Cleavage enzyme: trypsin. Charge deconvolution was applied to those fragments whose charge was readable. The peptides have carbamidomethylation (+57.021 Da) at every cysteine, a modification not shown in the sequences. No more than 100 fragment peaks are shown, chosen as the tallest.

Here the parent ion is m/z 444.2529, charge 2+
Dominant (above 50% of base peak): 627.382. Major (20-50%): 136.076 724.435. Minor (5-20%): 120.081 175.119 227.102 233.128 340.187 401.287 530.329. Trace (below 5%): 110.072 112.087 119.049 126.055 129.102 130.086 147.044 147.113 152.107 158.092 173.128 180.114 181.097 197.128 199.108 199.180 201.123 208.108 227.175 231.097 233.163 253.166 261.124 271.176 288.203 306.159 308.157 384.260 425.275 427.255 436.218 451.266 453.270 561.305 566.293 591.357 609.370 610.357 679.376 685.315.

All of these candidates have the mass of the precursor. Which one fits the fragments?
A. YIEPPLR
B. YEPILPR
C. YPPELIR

Answer: C (YPPELIR). How many b and y ions match? 3 for A, 2 for B and 7 for C.

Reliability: very strong, 99%
Peak annotations: 175.119 y1, 288.203 y2, 401.287 y3, 530.329 y4, 627.382 y5, 724.435 y6, 261.124 b2, 158.092 y1-NH3, 271.176 y2-NH3, 384.260 y3-NH3, 609.370 y5-H2O, 610.357 y5-NH3, 233.128 a2, 199.108 int. PE-CO, 199.180 int. LI-CO, 227.102 int. PE, 227.175 int. LI, 340.187 int. PEL, 453.270 int. PELI, 112.087 immonium R-NH3, 136.076 immonium Y